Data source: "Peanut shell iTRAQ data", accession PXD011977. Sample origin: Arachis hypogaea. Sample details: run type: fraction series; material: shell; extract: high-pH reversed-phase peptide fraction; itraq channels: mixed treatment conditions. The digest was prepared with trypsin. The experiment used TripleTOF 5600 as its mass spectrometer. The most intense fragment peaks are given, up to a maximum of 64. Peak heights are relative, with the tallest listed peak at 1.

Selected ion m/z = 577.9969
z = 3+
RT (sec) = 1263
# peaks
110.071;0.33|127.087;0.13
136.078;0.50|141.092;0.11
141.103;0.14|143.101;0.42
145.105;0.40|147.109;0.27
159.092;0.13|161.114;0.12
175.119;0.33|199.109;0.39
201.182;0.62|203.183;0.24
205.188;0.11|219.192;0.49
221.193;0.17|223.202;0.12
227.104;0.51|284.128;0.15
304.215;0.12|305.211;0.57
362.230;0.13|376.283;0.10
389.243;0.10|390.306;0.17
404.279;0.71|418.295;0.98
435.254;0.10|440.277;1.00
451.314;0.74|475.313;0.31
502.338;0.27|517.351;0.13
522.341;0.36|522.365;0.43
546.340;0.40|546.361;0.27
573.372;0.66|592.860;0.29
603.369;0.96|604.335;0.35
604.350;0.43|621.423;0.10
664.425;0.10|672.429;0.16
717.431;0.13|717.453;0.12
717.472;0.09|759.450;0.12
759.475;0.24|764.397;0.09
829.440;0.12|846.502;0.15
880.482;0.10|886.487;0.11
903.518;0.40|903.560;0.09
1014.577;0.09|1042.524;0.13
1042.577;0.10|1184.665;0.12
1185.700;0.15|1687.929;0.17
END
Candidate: [iTRAQ8plex]-LQGPEGSSVALTIR
Certainty: confident
Modified residues: an iTRAQ 8-plex tag on the N-terminus; Precursor error: -8.4 ppm; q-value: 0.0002; Neutral mass: 1730.969 Da; Order not fixed by the main ion series: P4-E5, T12-I13
Ion assignments: 175.12 (y1); 305.21 (intact tag); 389.24 (y3); 390.31 (a1); 418.30 (b1); 502.34 (y4); 546.36 (b2); 573.37 (y5); 603.37 (b3); 672.43 (y6); 759.48 (y7); 846.50 (y8); 886.49 (b6); 903.52 (y9); 1014.58 (y10-H2O)